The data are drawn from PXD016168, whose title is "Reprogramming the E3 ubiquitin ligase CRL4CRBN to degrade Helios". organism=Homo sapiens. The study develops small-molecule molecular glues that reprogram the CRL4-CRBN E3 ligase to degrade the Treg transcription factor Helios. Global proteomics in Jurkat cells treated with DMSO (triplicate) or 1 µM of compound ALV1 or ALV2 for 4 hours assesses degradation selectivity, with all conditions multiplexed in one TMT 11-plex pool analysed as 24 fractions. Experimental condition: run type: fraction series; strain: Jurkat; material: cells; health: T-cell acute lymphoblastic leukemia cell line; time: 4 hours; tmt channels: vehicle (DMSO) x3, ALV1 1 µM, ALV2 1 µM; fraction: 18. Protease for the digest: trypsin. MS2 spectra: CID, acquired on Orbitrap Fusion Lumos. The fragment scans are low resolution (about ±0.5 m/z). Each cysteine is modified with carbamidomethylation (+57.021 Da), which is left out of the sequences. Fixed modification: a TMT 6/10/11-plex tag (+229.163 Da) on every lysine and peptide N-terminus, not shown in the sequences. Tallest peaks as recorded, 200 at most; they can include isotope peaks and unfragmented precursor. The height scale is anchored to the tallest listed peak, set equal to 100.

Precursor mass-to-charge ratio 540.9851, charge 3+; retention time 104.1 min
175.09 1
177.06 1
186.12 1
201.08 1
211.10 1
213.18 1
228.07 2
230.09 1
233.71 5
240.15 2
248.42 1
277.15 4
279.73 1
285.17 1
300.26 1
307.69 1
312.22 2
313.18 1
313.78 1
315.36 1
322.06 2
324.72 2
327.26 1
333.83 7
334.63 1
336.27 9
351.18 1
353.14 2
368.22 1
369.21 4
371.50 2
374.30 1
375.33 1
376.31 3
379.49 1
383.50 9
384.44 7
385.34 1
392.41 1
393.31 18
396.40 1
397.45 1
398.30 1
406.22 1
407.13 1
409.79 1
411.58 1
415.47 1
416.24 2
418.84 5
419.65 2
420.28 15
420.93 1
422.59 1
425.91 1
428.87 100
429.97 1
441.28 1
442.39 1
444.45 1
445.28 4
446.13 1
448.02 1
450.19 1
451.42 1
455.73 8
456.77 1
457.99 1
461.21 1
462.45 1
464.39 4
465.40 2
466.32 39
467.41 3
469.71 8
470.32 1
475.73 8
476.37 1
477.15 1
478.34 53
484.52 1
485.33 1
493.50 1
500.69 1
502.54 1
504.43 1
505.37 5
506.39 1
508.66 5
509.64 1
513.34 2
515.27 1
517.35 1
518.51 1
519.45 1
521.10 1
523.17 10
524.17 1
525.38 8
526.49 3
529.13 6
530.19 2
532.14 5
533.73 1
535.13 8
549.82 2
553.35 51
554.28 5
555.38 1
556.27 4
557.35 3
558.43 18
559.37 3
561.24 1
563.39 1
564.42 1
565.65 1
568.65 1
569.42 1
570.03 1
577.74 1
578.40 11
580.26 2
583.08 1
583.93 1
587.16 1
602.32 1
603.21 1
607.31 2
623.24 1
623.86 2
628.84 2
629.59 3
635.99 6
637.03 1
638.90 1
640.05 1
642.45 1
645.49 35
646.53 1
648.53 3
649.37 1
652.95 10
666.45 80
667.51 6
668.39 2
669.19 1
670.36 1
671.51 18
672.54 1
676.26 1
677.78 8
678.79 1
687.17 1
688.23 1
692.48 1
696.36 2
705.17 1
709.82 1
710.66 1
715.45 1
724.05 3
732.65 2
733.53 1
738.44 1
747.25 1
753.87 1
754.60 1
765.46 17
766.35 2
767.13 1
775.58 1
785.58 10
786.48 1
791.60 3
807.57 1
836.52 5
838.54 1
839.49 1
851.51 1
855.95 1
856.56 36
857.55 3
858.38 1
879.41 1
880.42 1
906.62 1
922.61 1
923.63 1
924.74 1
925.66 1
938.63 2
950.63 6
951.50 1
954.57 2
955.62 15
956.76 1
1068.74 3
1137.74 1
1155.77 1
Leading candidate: SQLLNAVLSPGHR (prob. 0.99)
Mods: only the fixed ones | Theoretical neutral mass: 1619.9310 Da | Precursor mass error: +1.5 ppm | Matched intensity: 66% | Backbone bonds with an ion: 11 of 12 | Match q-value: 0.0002 | Protein match: Up-regulator of cell proliferation (URGCP, Q8TCY9) | Order not fixed by the main ion series: G11-H12
Assigned peaks: 369.21 [y(3)]; 466.32 [y(4)]; 233.71 [y(4)++]; 553.35 [y(5)]; 666.45 [y(6)]; 333.83 [y(6)++]; 765.46 [y(7)]; 383.50 [y(7)++]; 836.52 [y(8)]; 418.84 [y(8)++]; 950.63 [y(9)]; 475.73 [y(9)++]; 652.95 [y(12)++]; 445.28 [b(2)]; 558.43 [b(3)]; 671.51 [b(4)]; 336.27 [b(4)++]; 785.58 [b(5)]; 856.56 [b(6)]; 428.87 [b(6)++]; 955.62 [b(7)]; 478.34 [b(7)++]; 1068.74 [b(8)]; 578.40 [b(9)++]; 724.05 [b(12)++]; 393.31 [y(11)+++ or b(5)++]; 446.13 [b(2) iso1]; 467.41 [y(4) iso1]; 554.28 [y(5) iso1]; 559.37 [b(3) iso1]; 667.51 [y(6) iso1]; 672.54 [b(4) iso1]; 766.35 [y(7) iso1]; 786.48 [b(5) iso1]; 857.55 [b(6) iso1]; 951.50 [y(9) iso1]; 956.76 [b(7) iso1]